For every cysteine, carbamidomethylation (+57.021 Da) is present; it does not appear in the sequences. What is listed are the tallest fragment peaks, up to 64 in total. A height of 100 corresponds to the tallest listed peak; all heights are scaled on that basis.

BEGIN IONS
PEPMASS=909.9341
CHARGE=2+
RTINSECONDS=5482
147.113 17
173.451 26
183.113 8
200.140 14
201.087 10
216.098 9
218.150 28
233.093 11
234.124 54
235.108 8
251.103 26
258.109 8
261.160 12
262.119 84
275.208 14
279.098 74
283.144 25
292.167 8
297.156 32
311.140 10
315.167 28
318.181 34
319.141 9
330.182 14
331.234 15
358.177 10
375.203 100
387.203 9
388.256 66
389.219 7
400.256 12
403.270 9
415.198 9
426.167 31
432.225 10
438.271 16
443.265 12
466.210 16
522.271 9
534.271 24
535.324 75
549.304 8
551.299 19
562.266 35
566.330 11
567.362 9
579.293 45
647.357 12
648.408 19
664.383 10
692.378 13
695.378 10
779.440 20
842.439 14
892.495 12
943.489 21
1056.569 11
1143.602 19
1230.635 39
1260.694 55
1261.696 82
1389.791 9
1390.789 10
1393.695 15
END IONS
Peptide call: YDFYSSLTFEQYKK (confidence 99%)
Mods: none | Precursor error: +1.3 ppm | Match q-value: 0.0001 | Protein: Cytidylyltransferase (spsF, D5RFG0) | Residues: 232-245 | Neutral mass: 1817.854 Da | Residues whose order the peaks leave open: Y1-D2
Fragment ions: 147.113 [y1]; 251.103 [a2]; 275.208 [y2]; 279.098 [b2]; 426.167 [b3]; 438.271 [y3]; 549.304 [y4-NH3]; 566.330 [y4]; 695.378 [y5]; 842.439 [y6]; 943.489 [y7]; 1056.569 [y8]; 1143.602 [y9]; 1230.635 [y10]; 1393.695 [y11]

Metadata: Species sampled: Fusobacterium nucleatum subsp. nucleatum ATCC 23726. Sample details: strain: ATCC 23726; material: cells; genome: NZ_CP028109.1. Protease: trypsin. Acquisition details: instrument Orbitrap Fusion, fragmentation HCD.